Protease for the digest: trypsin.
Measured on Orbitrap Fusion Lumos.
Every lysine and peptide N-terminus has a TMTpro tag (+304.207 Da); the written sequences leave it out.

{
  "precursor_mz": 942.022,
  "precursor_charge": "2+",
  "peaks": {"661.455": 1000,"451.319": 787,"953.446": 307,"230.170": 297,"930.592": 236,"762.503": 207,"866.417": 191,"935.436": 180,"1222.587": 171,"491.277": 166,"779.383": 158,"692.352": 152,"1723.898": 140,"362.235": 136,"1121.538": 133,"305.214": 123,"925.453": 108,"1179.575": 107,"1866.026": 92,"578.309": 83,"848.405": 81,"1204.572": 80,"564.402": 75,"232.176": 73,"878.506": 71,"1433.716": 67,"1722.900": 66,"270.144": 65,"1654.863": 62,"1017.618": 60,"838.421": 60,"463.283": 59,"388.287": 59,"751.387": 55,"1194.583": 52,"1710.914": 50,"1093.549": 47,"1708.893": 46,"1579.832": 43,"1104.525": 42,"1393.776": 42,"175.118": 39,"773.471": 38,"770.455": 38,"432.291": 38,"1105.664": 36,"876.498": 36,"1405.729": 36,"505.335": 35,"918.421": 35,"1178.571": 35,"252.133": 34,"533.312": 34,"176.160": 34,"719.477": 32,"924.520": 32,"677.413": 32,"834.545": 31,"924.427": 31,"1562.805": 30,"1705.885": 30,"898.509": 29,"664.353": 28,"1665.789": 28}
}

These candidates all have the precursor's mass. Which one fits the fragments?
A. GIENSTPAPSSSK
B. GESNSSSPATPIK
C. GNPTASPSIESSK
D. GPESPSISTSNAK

Candidate B: GESNSSSPATPIK. Matched fragment ions of the b and y series: 2 for A, 15 for B, 2 for C and 2 for D.

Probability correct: 99%
Peak assignments: int. PAT-H2O (252.133), int. PAT (270.144), intact tag (305.214), b1 (362.235), y1 (451.319), a2 (463.283), b2 (491.277), y2 (564.402), b3 (578.309), y3 (661.455), a4 (664.353), b4 (692.352), a5 (751.387), y4 (762.503), b5 (779.383), a6 (838.421), b6-H2O (848.405), b6 (866.417), a7 (925.453), y6 (930.592), b7-H2O (935.436), b7 (953.446), y7 (1017.618), b9 (1121.538), a10 (1194.583), b10-H2O (1204.572), b10 (1222.587)